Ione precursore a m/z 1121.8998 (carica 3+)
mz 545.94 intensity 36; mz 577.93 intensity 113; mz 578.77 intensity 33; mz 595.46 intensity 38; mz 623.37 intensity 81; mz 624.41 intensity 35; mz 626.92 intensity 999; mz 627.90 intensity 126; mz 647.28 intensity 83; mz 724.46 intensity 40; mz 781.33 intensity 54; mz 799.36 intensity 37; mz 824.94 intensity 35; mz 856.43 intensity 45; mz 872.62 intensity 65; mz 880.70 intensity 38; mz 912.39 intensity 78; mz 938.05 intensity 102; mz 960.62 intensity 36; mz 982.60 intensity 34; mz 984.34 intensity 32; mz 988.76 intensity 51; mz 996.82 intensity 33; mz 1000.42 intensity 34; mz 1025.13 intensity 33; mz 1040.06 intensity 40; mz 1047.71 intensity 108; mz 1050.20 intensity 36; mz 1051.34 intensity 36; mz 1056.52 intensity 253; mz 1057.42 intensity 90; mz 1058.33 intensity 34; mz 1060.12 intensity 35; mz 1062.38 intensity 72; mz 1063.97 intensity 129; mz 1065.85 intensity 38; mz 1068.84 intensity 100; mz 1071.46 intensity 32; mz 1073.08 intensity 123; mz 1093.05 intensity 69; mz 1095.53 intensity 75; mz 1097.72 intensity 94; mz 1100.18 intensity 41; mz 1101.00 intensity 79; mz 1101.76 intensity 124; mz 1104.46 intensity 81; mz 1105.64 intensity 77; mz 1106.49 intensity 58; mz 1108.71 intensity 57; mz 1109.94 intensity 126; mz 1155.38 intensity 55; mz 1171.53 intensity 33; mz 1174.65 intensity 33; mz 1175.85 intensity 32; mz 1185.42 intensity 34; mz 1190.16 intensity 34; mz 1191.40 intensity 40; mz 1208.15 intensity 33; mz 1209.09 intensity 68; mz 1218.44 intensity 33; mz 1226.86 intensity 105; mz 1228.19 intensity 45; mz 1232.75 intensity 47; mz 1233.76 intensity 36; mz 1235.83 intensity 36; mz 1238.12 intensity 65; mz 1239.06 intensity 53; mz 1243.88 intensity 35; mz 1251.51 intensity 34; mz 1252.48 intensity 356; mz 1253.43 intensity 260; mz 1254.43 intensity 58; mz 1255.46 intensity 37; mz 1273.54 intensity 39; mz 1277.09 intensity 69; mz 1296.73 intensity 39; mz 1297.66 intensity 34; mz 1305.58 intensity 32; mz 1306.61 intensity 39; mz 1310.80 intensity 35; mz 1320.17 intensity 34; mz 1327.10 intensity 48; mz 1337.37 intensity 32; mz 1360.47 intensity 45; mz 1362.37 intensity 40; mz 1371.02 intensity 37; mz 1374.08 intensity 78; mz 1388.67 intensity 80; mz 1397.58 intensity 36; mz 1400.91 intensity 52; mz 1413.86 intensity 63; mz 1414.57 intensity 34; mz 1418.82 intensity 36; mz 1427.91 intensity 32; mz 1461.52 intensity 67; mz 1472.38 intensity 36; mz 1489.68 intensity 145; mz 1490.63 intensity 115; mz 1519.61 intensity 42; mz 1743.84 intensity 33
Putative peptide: [TMT6plex]-EAEALLQSM[Oxidation]GLTPESPIVPPPM[Oxidation]S[Phospho]PSSK[TMT6plex]
Conf.: highly likely, 95%
Modifications: a TMT 6/10/11-plex tag on the N-terminus, oxidation on M9, oxidation on M22, phosphorylation on S23 and a TMT 6/10/11-plex tag on K27
Chemical formula: C138[13C]8H242N31[15N]2O50PS2
Monoisotopic mass: 3362.6796 Da
Precursor mass error: -0.6 ppm
Bonds covered: 10 of 26
Stretches of unproven order: E1-L6, G10-L11, P13-E14, S15-V18, P20-S23, P24-K27
Marked peaks: [(626.92, "y_9++"), (1252.48, "y_9"), (1253.43, "y_9 13C"), (1056.52, "b_18++"), (1489.68, "b_12"), (1490.63, "b_12 13C"), (577.93, "y_9-H3PO4++"), (1047.71, "b_18-H2O++"), (938.05, "y_15++"), (647.28, "y_4"), (1388.67, "b_11"), (1155.38, "y_8"), (856.43, "b_6"), (824.94, "y_13++"), (1218.44, "b_9"), (1071.46, "b_8"), (984.34, "b_7")]

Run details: Sampled organism(s): Homo sapiens. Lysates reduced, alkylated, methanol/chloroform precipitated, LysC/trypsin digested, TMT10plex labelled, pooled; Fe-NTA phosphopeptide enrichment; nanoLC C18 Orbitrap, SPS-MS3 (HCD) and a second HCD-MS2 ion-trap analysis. Sample details: material: liver biopsy; clinical group: chronic hepatitis C virus infection; treatment: before and after direct-acting antiviral therapy mixed in TMT plex. MS used: Orbitrap Fusion. Fragment m/z values are accurate only to about 0.5.